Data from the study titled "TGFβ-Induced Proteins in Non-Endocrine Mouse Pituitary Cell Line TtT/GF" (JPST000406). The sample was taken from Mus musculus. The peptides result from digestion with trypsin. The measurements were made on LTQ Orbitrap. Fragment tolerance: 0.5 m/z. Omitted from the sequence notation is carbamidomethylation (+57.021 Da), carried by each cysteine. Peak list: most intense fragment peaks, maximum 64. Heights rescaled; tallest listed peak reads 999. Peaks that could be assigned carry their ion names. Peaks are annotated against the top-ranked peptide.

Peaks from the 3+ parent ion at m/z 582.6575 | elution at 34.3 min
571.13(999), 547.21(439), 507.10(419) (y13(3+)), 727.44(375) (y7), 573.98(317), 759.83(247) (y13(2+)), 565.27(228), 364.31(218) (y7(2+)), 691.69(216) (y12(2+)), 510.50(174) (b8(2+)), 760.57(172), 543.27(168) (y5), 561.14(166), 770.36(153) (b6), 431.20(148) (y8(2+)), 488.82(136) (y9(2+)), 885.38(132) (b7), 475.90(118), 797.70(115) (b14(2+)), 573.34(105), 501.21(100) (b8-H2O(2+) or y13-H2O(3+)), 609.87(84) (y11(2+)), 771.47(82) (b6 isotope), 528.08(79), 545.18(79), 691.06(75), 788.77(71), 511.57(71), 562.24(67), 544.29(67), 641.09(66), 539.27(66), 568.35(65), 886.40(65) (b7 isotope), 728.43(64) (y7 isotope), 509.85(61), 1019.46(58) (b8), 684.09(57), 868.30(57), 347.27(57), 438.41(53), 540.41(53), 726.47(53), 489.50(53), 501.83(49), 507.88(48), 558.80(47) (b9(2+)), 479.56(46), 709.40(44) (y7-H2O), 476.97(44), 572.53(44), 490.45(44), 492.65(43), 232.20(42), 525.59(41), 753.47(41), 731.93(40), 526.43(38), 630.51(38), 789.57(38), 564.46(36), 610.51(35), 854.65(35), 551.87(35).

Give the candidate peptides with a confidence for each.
{"LNHYLEDK(+6.02)PSPPPVK(+6.02)": 0.99}

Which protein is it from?
Exocyst complex component 8 (Exoc8, Q6PGF7), residues 354 to 368.

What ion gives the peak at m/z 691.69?
m/z 691.69 is identified as y12(2+), representing the last 12 residues (YLEDKPSPPPVK), charge 2+.

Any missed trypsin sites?
No, none.

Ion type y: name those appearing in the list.
y5, y7, y8, y9, y11, y12 and y13.